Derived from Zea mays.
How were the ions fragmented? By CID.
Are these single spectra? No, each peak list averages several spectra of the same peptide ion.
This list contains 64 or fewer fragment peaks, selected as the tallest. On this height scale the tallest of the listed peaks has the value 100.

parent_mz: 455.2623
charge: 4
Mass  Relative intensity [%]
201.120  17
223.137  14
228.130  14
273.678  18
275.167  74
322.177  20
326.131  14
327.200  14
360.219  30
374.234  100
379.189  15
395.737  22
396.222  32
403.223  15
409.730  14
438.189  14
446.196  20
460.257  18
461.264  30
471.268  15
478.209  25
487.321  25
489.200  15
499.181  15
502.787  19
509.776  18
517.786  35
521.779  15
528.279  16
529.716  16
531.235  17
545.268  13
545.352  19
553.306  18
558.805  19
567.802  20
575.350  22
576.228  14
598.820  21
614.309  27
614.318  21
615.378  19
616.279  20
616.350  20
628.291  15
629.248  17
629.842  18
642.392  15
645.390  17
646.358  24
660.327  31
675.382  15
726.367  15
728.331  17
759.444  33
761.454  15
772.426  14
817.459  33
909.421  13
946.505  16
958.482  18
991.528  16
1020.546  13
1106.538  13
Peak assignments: 228.130 int VAG | 275.167 y3 | 374.234 y4 | 460.257 int PKPH | 487.321 y5 | 521.779 y10-NH3^2 | 615.378 y6 | 646.358 b6 | 759.444 b7 | 772.426 b14^2
Best hit: SVPKPHLPFEAQLVAGK
Estimated confidence: high
Calculated mass: 1817.0200 Da; Intensity explained: 25%; Backbone bonds with an ion: 6 of 16; Order not shown by the fragments: S1-H6, P8-A11, A15-K17